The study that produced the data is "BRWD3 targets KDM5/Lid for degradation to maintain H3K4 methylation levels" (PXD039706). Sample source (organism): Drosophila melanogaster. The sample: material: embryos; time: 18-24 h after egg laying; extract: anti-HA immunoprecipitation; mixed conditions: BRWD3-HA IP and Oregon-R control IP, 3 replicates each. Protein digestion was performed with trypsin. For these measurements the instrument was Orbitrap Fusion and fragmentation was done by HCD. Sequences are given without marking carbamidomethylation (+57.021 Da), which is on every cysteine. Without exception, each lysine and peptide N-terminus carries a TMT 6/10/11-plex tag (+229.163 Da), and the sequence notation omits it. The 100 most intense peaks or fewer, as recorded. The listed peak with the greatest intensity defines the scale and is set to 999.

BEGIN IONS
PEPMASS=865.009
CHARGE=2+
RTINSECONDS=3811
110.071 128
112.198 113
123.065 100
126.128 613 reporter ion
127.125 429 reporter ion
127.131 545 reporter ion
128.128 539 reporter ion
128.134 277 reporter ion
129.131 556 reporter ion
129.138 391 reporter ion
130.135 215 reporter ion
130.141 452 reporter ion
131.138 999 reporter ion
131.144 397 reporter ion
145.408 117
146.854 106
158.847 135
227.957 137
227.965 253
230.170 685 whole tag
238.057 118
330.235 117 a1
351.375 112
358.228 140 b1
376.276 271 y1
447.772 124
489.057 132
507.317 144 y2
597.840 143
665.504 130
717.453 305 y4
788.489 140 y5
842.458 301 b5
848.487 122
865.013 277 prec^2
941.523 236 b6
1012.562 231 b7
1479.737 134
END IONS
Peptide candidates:
* QLQNEVAPIMK, probability 0.99
Calculated monoisotopic mass: 1728.0010 Da
Share of listed intensity explained: 80%
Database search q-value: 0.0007